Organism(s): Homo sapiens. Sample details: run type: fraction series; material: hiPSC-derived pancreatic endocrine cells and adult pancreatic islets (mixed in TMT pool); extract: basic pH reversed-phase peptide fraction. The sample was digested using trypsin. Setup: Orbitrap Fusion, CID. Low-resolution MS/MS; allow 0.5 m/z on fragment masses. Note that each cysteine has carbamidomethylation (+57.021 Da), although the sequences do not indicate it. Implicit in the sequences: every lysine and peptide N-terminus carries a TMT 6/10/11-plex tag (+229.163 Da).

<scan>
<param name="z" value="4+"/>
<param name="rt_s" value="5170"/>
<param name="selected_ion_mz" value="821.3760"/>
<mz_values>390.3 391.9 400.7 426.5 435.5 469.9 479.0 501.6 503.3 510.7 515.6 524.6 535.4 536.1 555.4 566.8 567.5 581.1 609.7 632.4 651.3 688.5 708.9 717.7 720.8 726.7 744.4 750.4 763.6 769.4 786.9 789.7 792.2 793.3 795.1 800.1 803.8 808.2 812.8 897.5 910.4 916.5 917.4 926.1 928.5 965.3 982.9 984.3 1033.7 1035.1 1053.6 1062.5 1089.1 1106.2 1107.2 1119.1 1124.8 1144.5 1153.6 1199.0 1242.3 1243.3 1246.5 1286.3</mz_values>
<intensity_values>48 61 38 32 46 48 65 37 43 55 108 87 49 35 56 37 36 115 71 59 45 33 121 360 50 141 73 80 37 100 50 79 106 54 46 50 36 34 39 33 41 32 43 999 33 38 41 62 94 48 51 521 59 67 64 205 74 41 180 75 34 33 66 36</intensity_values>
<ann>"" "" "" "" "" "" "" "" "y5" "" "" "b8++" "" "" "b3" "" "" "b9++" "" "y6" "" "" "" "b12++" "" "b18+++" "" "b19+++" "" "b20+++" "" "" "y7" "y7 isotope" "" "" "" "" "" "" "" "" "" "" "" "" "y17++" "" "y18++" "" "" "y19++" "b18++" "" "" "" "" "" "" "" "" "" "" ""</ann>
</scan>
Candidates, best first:
#1 STHTGSSCIGTDPNRNFDAGWCEIGASR (confidence 99%)
PTMs: only the fixed ones | Molecular formula: C132[13C]4H209N42[15N]O48S2 | Monoisotopic mass: 3281.4781 Da | Precursor error: -1.0 ppm | Protein match: Carboxypeptidase B (CPB1, P15086) | Residues whose order the peaks leave open: S1-H3, T4-C8, P13-D18, I24-R28